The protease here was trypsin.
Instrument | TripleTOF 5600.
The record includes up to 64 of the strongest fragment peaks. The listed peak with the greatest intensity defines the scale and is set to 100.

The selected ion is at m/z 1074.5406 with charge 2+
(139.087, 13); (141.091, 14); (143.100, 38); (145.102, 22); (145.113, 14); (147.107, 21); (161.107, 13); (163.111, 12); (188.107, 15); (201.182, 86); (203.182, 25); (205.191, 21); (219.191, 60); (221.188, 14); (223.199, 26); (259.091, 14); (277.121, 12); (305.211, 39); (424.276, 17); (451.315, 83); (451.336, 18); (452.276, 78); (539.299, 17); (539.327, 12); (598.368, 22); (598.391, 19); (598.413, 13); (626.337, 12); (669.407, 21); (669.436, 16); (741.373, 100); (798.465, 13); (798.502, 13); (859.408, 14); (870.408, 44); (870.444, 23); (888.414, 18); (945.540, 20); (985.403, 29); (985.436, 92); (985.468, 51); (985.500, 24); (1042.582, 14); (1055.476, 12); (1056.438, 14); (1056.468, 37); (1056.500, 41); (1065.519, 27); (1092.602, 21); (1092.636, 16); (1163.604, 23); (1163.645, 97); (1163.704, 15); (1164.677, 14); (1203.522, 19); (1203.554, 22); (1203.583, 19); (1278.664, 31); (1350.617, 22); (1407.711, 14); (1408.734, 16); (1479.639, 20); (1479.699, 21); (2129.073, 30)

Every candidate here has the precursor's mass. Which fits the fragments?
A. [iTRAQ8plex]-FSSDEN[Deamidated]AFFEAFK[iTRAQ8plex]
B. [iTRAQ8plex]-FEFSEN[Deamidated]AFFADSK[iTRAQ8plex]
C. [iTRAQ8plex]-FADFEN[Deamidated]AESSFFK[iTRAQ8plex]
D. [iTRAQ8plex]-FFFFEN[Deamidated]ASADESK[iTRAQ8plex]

Candidate A. Matched b and y fragment ions: 18 for A, 2 for B, 3 for C and 2 for D.

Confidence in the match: 0.99
Ions assigned:
451.315,y1
598.391,y2
669.436,y3
798.465,y4
945.540,y5
1092.602,y6
1163.645,y7
1278.664,y8
1407.711,y9
452.276,b1
626.337,b3
741.373,b4
870.408,b5
985.436,b6
1056.468,b7
1203.554,b8
1350.617,b9
1479.639,b10
1065.519,parent-18^2+
305.211,cleaved tag